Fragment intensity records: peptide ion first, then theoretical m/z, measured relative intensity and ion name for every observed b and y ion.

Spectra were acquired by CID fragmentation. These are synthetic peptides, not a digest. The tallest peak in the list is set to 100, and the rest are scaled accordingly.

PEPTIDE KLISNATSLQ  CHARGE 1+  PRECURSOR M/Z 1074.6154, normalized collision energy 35
355.270	3	b3
442.302	3	b4
448.240	1	y4
519.277	1	y5
556.345	7	b5
627.382	10	b6
633.320	1	y6
720.352	4	y7
728.430	15	b7
815.462	21	b8
833.436	3	y8
928.546	100	b9
946.520	4	y9

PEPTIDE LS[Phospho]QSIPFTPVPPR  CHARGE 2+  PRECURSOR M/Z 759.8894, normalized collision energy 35
369.224	7	y3
512.303	8	y9^2
565.346	4	y5
609.264	5	b5
666.393	10	y6
703.347	3	y12^2
910.515	100	y8
1150.554	3	b10

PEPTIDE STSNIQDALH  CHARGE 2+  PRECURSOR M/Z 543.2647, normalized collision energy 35
156.077	4	y1
189.087	13	b2
269.161	5	y2
276.119	2	b3
340.198	15	y3
348.687	2	y6^2
390.162	6	b4
405.709	3	y7^2
449.225	42	y8^2
455.225	45	y4
499.749	8	y9^2
503.246	45	b5
583.283	100	y5
631.305	9	b6
696.367	29	y6
746.332	6	b7
810.410	33	y7
817.369	2	b8
897.442	63	y8
930.453	4	b9

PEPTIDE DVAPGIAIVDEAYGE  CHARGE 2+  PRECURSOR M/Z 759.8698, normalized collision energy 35
286.140	15	b3
368.145	9	y3
383.193	4	b4
439.182	5	y4
440.214	2	b5
553.298	37	b6
568.225	6	y5
624.335	30	b7
683.252	49	y6
737.419	100	b8
782.320	89	y7
836.488	57	b9
895.404	36	y8
951.515	7	b10
966.441	60	y9
1080.557	9	b11
1136.547	1	y11
1151.594	16	b12
1233.600	81	y12
1314.658	23	b13
1371.679	4	b14

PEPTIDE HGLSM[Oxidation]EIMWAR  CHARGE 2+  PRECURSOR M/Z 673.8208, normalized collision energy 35
195.088	18	b2
246.156	11	y2
271.623	9	b5^2
308.172	23	b3
395.204	11	b4
403.205	2	y6^2
432.235	34	y3
458.207	5	b8^2
476.723	5	y7^2
520.239	14	y8^2
542.239	9	b5
563.276	50	y4
576.781	5	y9^2
586.765	7	b10^2
605.291	11	y10^2
676.360	5	y5
784.366	25	b7
805.403	30	y6
915.406	39	b8
952.438	23	y7
1039.470	100	y8
1101.486	14	b9
1152.554	70	y9
1172.523	23	b10
1209.575	82	y10

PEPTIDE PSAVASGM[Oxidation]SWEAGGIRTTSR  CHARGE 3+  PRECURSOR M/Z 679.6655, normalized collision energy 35
256.129	6	b3
355.198	7	b4
424.241	1	y8^2
426.235	5	b5
459.759	4	y9^2
513.267	4	b6
524.281	2	y10^2
570.288	1	b7
617.320	4	y11^2
660.836	4	y12^2
734.354	3	y13^2
762.865	25	y14^2
806.381	58	y15^2
841.899	100	y16^2
891.434	30	y17^2
918.512	3	y9
926.952	36	y18^2
970.468	24	y19^2

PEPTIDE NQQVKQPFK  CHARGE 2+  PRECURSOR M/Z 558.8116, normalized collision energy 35
243.109	33	b2
260.150	3	y4^2
294.181	9	y2
371.167	39	b3
373.732	2	y6^2
391.234	100	y3
412.225	3	b7^2
437.761	9	y7^2
470.236	48	b4
485.759	10	b8^2
501.790	45	y8^2
519.293	37	y4
598.331	8	b5
647.388	65	y5
726.389	57	b6
746.456	62	y6
823.442	3	b7
874.515	74	y7
970.510	23	b8

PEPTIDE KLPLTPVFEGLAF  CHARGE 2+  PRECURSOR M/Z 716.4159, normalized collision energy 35
237.123	7	y2
242.186	3	b2
407.229	2	y4
452.323	6	b4
536.271	9	y5
541.816	3	b10^2
553.371	32	b5
598.358	25	b11^2
633.876	100	b12^2
683.340	6	y6
749.492	7	b7
879.461	35	y8
896.560	8	b8
980.509	10	y9
1025.603	12	b9
1082.625	6	b10
1190.646	19	y11
1195.708	28	b11
1266.746	4	b12

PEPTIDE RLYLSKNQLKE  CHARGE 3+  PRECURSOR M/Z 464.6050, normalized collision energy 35
148.060	15	y1
195.123	2	y3^2
259.153	4	y4^2
270.192	5	b2
276.155	14	y2
316.174	7	y5^2
317.190	1	b5^2
380.222	7	y6^2
381.237	4	b6^2
389.239	12	y3
423.738	5	y7^2
433.256	25	b3
438.259	11	b7^2
480.280	2	y8^2
502.288	13	b8^2
517.298	7	y4
546.340	51	b4
558.830	24	b9^2
561.811	3	y9^2
618.353	4	y10^2
622.877	95	b10^2
631.341	100	y5
633.372	49	b5
759.436	5	y6
761.467	18	b6
846.468	4	y7
875.510	3	b7
1003.568	2	b8
1116.652	2	b9

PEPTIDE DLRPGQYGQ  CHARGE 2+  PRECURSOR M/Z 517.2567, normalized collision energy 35
147.076	1	y1
204.098	4	y2
229.118	3	b2
367.161	16	y3
385.219	100	b3
403.201	4	y7^2
444.222	5	b8^2
459.743	4	y8^2
482.272	3	b4
495.220	3	y4
539.294	1	b5
649.294	98	y6
667.352	21	b6
805.395	14	y7
830.416	12	b7
887.437	13	b8